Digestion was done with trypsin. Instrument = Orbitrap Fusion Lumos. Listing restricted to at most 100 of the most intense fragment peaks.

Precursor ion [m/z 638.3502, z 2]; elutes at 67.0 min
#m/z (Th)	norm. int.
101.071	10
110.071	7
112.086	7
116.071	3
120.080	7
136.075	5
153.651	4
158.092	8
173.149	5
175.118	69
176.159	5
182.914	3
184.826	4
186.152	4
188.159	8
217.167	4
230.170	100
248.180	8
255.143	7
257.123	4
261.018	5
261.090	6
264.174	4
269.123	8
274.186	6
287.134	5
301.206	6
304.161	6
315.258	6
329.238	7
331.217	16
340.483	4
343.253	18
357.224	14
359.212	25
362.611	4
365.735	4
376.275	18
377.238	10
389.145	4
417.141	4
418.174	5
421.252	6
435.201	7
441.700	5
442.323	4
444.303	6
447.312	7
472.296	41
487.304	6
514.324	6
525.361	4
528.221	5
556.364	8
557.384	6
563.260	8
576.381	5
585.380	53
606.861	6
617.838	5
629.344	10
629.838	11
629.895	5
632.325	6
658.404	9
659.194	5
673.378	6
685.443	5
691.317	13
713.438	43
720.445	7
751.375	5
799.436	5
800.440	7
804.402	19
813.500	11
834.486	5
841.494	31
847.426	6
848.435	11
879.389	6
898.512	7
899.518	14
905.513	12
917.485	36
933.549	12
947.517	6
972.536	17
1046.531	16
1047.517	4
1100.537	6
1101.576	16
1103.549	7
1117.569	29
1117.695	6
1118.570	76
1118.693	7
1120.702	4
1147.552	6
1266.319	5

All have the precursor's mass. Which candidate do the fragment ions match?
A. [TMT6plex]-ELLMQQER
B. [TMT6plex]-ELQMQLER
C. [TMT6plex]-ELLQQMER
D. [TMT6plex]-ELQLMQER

Option C, [TMT6plex]-ELLQQMER.

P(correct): 99%
Annotated peaks:
230.170,cleaved tag
175.118,y1
585.380,b3
713.438,b4
472.296,b2
917.485,y7
841.494,b5
359.212,b1
804.402,y6
972.536,b6
331.217,a1
1101.576,b7
691.317,y5
629.838,p-NH3^2
101.071,imm(Q)
629.344,p-H2O^2
158.092,y1-NH3
563.260,y4
435.201,y3
112.086,imm(R-NH3)
557.384,a3
304.161,y2
444.303,a2
418.174,y3-NH3
685.443,a4
287.134,y2-NH3
389.145,internal-QME
Likely interfering peptide: [TMT6plex]-IVNLGSSK[TMT6plex], charge 2, m/z 638.41; its peaks: y1 376.275, b2 442.323, b3 556.364, y5 720.445, b6 813.500, y6 834.486, y7 933.549